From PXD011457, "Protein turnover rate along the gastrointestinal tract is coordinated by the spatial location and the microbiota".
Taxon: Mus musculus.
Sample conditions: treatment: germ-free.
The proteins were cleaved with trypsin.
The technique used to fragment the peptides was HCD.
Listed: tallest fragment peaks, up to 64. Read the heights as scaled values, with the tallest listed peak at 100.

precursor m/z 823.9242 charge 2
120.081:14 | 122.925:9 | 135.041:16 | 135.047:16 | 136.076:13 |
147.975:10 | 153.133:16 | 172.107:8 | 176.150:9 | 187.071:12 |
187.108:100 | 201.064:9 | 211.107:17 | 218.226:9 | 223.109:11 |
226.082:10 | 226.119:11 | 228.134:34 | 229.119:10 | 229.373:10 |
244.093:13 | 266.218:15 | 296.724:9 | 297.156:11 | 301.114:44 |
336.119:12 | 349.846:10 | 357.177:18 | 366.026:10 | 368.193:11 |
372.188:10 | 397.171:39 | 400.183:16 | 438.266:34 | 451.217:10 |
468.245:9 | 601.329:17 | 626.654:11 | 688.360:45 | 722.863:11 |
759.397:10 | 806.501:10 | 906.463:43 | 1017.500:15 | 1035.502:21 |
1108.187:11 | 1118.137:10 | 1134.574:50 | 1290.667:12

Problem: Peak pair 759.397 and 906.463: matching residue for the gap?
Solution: Measured gap 147.066 versus residue mass 147.068: a match to phenylalanine (F).

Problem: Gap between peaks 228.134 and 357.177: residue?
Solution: Gap 129.043: glutamate (E), residue mass 129.043.

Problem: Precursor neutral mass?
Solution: 1645.834 Da; that is (m/z − 1.00728) times 2.

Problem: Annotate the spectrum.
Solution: 153.133 (y1 +K[Label:13C(6)]); 266.218 (y2 +L); 438.266 (y4 +GD); 601.329 (y5 +Y); 688.360 (y6 +S); 759.397 (y7 +A); 906.463 (y8 +F); 1035.502 (y9 +E); 1134.574 (y10 +V); 1290.667 (y12 +GV); 228.134 (b2 +LN); 357.177 (b3 +E); 1017.500 (y9-H2O); 211.107 (b2-NH3); 397.171 (b4-NH3); 187.071 (internal-EG); 226.082 (internal-NE-H2O); 229.119 (internal-VE); 244.093 (internal-NE); 301.114 (internal-NEG); 336.119 (internal-YGD); 400.183 (internal-NEGV); 120.081 (immonium F); 136.076 (immonium Y)

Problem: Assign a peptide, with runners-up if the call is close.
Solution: LNEGVVEFASYGDLK[Label:13C(6)] - 99%

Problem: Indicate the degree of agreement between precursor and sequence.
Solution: Theory gives m/z 823.9220; the error is then +2.6 ppm.

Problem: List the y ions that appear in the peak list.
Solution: y1, y2, y4, y5, y6, y7, y8, y9, y10 and y12.